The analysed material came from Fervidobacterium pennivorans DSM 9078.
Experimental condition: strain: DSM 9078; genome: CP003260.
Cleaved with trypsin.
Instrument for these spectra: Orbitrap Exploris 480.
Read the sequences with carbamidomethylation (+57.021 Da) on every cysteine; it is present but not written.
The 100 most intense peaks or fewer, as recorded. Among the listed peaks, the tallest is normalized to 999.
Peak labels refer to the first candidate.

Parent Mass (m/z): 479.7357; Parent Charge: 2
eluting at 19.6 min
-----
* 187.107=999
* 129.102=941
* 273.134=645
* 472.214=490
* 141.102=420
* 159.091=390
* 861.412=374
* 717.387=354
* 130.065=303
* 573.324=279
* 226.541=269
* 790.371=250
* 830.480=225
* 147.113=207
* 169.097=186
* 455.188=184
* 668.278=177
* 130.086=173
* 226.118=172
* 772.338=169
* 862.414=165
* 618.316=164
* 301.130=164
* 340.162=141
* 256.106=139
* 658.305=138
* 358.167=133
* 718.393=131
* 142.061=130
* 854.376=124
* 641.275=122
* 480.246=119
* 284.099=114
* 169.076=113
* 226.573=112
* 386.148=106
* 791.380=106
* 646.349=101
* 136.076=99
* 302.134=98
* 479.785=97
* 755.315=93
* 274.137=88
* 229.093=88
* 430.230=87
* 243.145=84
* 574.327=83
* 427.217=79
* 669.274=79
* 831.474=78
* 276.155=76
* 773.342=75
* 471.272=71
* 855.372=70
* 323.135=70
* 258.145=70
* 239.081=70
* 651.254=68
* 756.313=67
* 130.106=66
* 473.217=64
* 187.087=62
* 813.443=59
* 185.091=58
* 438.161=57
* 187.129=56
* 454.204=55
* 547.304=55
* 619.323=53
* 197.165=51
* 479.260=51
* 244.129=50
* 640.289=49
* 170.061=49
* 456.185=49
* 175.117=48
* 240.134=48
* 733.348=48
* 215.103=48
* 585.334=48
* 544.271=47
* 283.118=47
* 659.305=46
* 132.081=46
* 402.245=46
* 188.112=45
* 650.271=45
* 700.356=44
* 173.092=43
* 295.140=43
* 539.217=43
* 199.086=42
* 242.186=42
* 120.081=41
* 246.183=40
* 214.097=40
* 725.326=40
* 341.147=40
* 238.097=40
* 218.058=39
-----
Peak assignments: 147.11 -> y(1) +K, 276.16 -> y(2) +E, 573.32 -> y(5) +PSL, 733.35 -> y(6) +C, 790.37 -> y(7) +G, 861.41 -> y(8) +A, 169.10 -> b(2) +PA, 226.12 -> b(3) +G, 386.15 -> b(4) +C, 129.10 -> y(1)-18, 130.09 -> y(1)-17, 258.15 -> y(2)-18, 141.10 -> a(2), 130.11 -> y(1)-18 isotope, 574.33 -> y(5) isotope, 791.38 -> y(7) isotope, 862.41 -> y(8) isotope
Shortlist: {"PAGCPSLEK": "very high"}
PTMs: only the fixed ones | Chemical formula: C40H67N11O14S | Calculated monoisotopic mass: 957.4590 Da | Mass error: -2.2 ppm | Explained intensity: 28% | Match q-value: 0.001 | Protein: Cytosolic protein (Ferpe_1026, H9UC91) | Protein positions: 2-10 | Organism: Fervidobacterium pennivorans | Measured neutral mass: 957.457 Da | Order not shown by the fragments: P5-L7